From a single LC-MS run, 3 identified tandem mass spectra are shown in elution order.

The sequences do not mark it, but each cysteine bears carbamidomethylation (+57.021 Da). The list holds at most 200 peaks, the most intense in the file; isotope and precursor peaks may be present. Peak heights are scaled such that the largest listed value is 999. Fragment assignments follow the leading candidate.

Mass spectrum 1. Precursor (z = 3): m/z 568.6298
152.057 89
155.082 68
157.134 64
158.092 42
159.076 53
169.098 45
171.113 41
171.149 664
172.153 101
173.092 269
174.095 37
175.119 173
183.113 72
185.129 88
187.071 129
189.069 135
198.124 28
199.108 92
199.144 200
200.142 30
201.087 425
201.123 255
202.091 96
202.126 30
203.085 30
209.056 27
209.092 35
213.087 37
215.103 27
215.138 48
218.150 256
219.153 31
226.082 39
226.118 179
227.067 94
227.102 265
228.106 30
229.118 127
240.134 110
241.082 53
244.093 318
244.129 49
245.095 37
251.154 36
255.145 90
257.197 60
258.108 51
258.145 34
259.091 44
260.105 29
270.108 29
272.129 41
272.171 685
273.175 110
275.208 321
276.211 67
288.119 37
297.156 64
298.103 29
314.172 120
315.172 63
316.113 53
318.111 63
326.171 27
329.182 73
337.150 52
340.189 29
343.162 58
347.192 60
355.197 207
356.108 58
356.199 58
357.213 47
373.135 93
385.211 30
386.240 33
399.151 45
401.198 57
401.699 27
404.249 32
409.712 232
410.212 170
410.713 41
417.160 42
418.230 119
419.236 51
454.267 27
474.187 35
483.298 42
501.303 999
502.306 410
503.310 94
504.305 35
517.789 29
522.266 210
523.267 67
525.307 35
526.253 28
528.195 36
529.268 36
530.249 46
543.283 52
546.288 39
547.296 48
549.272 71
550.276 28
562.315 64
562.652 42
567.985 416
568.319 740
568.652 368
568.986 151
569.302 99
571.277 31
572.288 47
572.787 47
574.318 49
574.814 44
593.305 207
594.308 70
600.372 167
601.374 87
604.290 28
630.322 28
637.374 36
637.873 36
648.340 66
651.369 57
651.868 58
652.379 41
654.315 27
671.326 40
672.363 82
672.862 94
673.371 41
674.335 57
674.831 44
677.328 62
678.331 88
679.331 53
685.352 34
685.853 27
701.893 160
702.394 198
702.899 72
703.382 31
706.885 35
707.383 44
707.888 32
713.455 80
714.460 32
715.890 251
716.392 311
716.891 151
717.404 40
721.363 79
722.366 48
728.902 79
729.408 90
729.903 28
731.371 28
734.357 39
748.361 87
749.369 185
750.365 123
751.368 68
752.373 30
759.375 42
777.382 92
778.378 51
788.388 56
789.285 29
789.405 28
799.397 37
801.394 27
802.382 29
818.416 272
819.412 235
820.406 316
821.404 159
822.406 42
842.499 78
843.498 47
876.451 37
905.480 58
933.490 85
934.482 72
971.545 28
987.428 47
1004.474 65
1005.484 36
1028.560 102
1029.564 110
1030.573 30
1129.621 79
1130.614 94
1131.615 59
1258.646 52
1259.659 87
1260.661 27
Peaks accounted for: 218.150 = y2 +AK, 347.192 = y3 +E, 418.230 = y4 +A, 549.272 = y5 +M, 648.340 = y6 +V, 777.382 = y7 +E, 905.480 = y8 +K, 674.335 = y12^2, 788.388 = y14^2 +DI, 244.129 = b2 +KD, 357.213 = b3 +I, 543.283 = b5 +AD, 799.397 = b7 +QQ, 200.142 = y2-H2O, 201.123 = y2-NH3, 329.182 = y3-H2O, 630.322 = y6-H2O, 759.375 = y7-H2O, 226.118 = b2-H2O, 227.102 = b2-NH3, 340.189 = b3-NH3, 526.253 = b5-NH3, 654.315 = b6-NH3, 202.126 = y2-NH3 isotope, 219.153 = y2 isotope, 228.106 = b2-NH3 isotope, 419.236 = y4 isotope, 550.276 = y5 isotope, 674.831 = y12^2 isotope
Putative peptide: KDIADQQKEVMAEAK
Probability: 90%
Chemical formula: C71H122N20O26S
Cleavages seen: 11 of 14
Further peaks fit a co-eluting peptide: VVDQETGEEIVPEKK/3 at m/z 567.30, with 199.144 = b2, 275.208 = y2, 314.172 = b3, 404.249 = y3, 501.303 = y4, 571.277 = b5, 600.372 = y5, 713.455 = y6, 842.499 = y7, 971.545 = y8, 987.428 = b9, 1028.560 = y9, 1258.646 = y11

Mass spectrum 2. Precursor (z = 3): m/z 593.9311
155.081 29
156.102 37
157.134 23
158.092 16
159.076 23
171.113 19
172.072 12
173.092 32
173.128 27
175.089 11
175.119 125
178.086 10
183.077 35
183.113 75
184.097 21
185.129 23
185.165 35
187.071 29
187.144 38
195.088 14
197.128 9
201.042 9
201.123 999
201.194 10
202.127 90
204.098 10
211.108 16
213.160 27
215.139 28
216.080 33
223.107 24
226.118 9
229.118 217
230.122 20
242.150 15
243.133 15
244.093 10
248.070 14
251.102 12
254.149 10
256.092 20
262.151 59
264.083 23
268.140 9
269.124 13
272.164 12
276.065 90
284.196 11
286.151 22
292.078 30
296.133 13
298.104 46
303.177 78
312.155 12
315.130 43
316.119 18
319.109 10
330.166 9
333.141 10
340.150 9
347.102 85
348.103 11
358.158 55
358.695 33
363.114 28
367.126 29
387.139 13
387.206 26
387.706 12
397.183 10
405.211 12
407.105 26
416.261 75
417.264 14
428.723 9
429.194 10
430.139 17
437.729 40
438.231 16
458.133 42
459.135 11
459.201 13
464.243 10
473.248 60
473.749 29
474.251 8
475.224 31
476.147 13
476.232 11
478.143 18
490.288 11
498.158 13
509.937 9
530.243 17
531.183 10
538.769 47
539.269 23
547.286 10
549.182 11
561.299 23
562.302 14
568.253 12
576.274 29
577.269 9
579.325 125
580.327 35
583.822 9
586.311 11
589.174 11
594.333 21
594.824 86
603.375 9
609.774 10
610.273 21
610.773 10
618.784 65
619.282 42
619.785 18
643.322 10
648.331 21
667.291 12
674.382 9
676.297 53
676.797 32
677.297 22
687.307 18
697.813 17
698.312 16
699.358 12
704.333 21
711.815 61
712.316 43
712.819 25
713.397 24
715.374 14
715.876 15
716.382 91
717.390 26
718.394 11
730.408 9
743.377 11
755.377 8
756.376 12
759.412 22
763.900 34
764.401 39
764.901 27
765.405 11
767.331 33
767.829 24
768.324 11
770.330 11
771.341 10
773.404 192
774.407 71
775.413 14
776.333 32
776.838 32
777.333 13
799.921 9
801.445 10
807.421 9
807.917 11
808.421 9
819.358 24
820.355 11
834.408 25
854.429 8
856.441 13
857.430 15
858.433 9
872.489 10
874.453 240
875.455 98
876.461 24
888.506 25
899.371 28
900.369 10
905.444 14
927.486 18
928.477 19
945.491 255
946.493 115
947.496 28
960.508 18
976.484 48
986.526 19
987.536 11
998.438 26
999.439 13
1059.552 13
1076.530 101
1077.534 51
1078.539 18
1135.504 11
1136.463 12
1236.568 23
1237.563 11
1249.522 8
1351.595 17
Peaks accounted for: 175.119 = y1 +R, 303.177 = y2 +Q, 416.261 = y3 +I, 579.325 = y4 +Y, 716.382 = y5 +H, 358.695 = y5^2, 773.404 = y6 +G, 387.206 = y6^2, 874.453 = y7 +T, 437.729 = y7^2, 945.491 = y8 +A, 473.248 = y8^2, 1076.530 = y9 +M, 538.769 = y9^2, 1236.568 = y10 +C, 618.784 = y10^2, 1351.595 = y11 +D, 676.297 = y11^2, 711.815 = y12^2 +A, 776.333 = y13^2 +E, 229.118 = b2 +DL, 358.158 = b3 +E, 429.194 = b4 +A, 158.092 = y1-NH3, 286.151 = y2-NH3, 699.358 = y5-NH3, 756.376 = y6-NH3, 856.441 = y7-H2O, 857.430 = y7-NH3, 428.723 = y7-H2O^2, 927.486 = y8-H2O, 464.243 = y8-H2O^2, 609.774 = y10-H2O^2, 610.273 = y10-NH3^2, 667.291 = y11-H2O^2, 767.331 = y13-H2O^2, 211.108 = b2-H2O, 340.150 = b3-H2O, 201.123 = a2, 330.166 = a3, 155.081 = int. AT-H2O, 159.076 = int. TG, 173.092 = int. AT, 187.071 = int. AD, 195.088 = int. GH, 215.139 = int. LE-CO, 242.150 = int. IQ, 243.133 = int. LE, 248.070 = int. DC-CO, 264.083 = int. CM-CO, 276.065 = int. DC, 292.078 = int. CM, 296.133 = int. TGH, 347.102 = int. ADC, 363.114 = int. CMA, 405.211 = int. YIQ, 407.105 = int. DCM, 459.201 = int. TGHY, 476.147 = int. EADC, 478.143 = int. ADCM, 202.127 = a2 isotope, 230.122 = b2 isotope, 348.103 = int. ADC isotope, 387.706 = y6^2 isotope, 417.264 = y3 isotope, 438.231 = y7^2 isotope, 473.749 = y8^2 isotope, 474.251 = y8^2 2nd isotope, 539.269 = y9^2 isotope, 580.327 = y4 isotope, 610.773 = y10-NH3^2 isotope, 619.282 = y10^2 isotope, 619.785 = y10^2 2nd isotope, 676.797 = y11^2 isotope, 677.297 = y11^2 2nd isotope, 712.316 = y12^2 isotope, 712.819 = y12^2 2nd isotope, 717.390 = y5 isotope, 718.394 = y5 2nd isotope, 767.829 = y13-H2O^2 isotope, 774.407 = y6 isotope, 775.413 = y6 2nd isotope, 776.838 = y13^2 isotope, 777.333 = y13^2 2nd isotope, 858.433 = y7-NH3 isotope, 875.455 = y7 isotope, 876.461 = y7 2nd isotope, 946.493 = y8 isotope, 947.496 = y8 2nd isotope, 1077.534 = y9 isotope, 1078.539 = y9 2nd isotope, 1237.563 = y10 isotope
Putative peptide: DLEADCMATGHYIQR
Probability: 99%
Chemical formula: C73H114N22O26S2
Cleavages seen: 13 of 14

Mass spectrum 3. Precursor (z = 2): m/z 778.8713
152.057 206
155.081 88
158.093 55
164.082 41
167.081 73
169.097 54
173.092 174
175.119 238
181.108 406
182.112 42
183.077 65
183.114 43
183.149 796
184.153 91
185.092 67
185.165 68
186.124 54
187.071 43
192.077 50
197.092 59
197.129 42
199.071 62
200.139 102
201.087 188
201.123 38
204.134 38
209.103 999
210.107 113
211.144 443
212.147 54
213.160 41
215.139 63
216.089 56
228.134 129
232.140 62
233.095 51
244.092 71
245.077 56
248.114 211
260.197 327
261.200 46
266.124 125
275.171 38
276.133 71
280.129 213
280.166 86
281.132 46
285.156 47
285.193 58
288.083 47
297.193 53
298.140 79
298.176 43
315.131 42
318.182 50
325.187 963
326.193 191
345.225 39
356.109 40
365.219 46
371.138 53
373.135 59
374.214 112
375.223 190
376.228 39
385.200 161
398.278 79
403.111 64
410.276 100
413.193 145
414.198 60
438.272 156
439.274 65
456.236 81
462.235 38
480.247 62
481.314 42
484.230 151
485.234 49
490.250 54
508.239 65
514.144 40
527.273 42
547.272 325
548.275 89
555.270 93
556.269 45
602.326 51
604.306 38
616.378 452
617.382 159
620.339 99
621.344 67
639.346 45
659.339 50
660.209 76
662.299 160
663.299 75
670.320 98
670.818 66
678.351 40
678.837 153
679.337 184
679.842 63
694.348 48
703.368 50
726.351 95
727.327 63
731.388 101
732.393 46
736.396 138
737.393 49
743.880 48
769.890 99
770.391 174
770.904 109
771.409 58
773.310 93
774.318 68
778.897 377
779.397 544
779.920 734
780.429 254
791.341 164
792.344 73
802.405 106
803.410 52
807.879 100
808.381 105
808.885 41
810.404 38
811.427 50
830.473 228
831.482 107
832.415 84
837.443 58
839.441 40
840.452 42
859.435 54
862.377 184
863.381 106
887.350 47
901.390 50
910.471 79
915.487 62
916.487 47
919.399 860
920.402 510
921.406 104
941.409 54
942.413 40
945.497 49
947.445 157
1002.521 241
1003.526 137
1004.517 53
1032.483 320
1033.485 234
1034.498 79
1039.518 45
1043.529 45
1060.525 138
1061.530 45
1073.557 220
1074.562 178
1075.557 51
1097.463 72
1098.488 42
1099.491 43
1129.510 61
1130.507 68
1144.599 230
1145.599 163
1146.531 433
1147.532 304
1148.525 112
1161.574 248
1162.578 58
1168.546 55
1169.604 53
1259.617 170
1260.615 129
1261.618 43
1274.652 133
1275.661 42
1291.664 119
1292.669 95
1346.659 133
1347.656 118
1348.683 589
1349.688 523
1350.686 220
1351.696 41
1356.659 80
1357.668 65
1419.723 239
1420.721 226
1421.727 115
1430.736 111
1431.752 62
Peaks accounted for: 260.197 = y2 +LK, 375.223 = y3 +D, 490.250 = y4 +D, 547.272 = y5 +G, 662.299 = y6 +D, 791.341 = y7 +E, 862.377 = y8 +A, 919.399 = y9 +G, 1032.483 = y10 +L, 1146.531 = y11 +N, 1259.617 = y12 +L, 1356.659 = y13 +P, 678.837 = y13^2, 201.087 = b2 +EA, 298.140 = b3 +P, 901.390 = y9-H2O, 1129.510 = y11-NH3, 670.320 = y13-NH3^2, 183.077 = b2-H2O, 280.129 = b3-H2O, 508.239 = b5-NH3, 620.339 = b6-H2O, 678.351 = b7-NH3, 173.092 = a2, 285.156 = int. NLG, 288.083 = int. DGD, 325.187 = int. PLN, 373.135 = int. GAED, 403.111 = int. DGDD, 438.272 = int. PLNL, 261.200 = y2 isotope, 281.132 = b3-H2O isotope, 326.193 = int. PLN isotope, 376.228 = y3 isotope, 439.274 = int. PLNL isotope, 548.275 = y5 isotope, 621.344 = b6-H2O isotope, 663.299 = y6 isotope, 670.818 = y13-NH3^2 isotope, 679.337 = y13^2 isotope, 679.842 = y13^2 2nd isotope, 792.344 = y7 isotope, 863.381 = y8 isotope, 920.402 = y9 isotope, 921.406 = y9 2nd isotope, 1033.485 = y10 isotope, 1130.507 = y11-NH3 isotope, 1147.532 = y11 isotope, 1148.525 = y11 2nd isotope, 1260.615 = y12 isotope, 1261.618 = y12 2nd isotope, 1357.668 = y13 isotope
Putative peptide: EAPLNLGAEDGDDLK
Probability: 90%
Chemical formula: C65H105N17O27
Cleavages seen: 12 of 14
Further peaks fit a co-eluting peptide: HAGFAAGDVDTGLIGR/2 at m/z 778.89, with 175.119 = y1, 209.103 = b2, 232.140 = y2, 266.124 = b3, 345.225 = y3, 413.193 = b4, 484.230 = b5, 555.270 = b6, 616.378 = y6, 830.473 = y8, 941.409 = b10, 945.497 = y9, 1002.521 = y10, 1073.557 = y11, 1144.599 = y12, 1291.664 = y13, 1348.683 = y14, 1419.723 = y15

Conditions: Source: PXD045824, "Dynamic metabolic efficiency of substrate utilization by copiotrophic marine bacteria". The study's record names Alteromonas macleodii and Ruegeria pomeroyi DSS-3. Sample details: strain: DSS-3; material: cells; medium: glucose + acetate. Digestion was done with trypsin. The peptides were measured on Orbitrap Fusion.